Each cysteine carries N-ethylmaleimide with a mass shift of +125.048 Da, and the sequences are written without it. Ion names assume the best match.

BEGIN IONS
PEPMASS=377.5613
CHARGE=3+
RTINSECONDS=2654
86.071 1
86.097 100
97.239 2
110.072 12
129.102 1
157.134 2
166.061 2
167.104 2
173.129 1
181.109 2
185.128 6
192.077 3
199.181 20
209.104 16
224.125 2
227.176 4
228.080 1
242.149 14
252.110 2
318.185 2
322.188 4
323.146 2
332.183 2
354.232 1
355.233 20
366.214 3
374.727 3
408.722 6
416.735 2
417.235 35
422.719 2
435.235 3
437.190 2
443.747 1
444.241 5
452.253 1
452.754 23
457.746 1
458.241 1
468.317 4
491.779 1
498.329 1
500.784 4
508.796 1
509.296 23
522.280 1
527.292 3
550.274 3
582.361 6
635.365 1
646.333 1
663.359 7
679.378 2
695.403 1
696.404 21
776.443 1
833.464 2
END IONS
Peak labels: imm L/I at 86.10, imm H at 110.07, AH-CO internal at 181.11, y1 at 185.13, a2 at 199.18, AH internal at 209.10, b2 at 227.18, y2 at 242.15, HN internal at 252.11, LAH internal at 322.19, AHN internal at 323.15, b6++ at 332.18, y3 at 355.23, y7-NH3++ at 408.72, y7++ at 417.24, AHNN internal at 437.19, y8-NH3++ at 444.24, y8++ at 452.75, y4 at 468.32, y9-NH3++ at 500.78, y9++ at 509.30, y5 at 582.36, a6 at 635.37, b6-NH3 at 646.33, b6 at 663.36, y6-NH3 at 679.38, y6 at 696.40, b7 at 776.44, y7 at 833.46
Rank 1: ILAHNNLIGR[Label:13C(6)15N(4)]
Est. probability: 0.99
Formula: C43[13C]6H85N13[15N]4O13 | Error: +2.2 ppm | Share of listed intensity explained: 87% | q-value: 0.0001 | Source protein: IGF-II mRNA-binding protein, isoform L (Imp, M9NF14) | Position in protein: 234-243 | Species: Drosophila melanogaster | Neutral mass: 1129.662 Da | Residues whose order the peaks leave open: none

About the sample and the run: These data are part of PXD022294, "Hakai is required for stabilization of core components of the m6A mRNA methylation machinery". Sample: Drosophila melanogaster. Recorded for this sample: strain: S2R+; material: cells; silac mix: Hakai knockdown (heavy) vs lacZ control knockdown (light), forward. The peptides result from digestion with trypsin. Run on Q Exactive Plus, fragmented with HCD.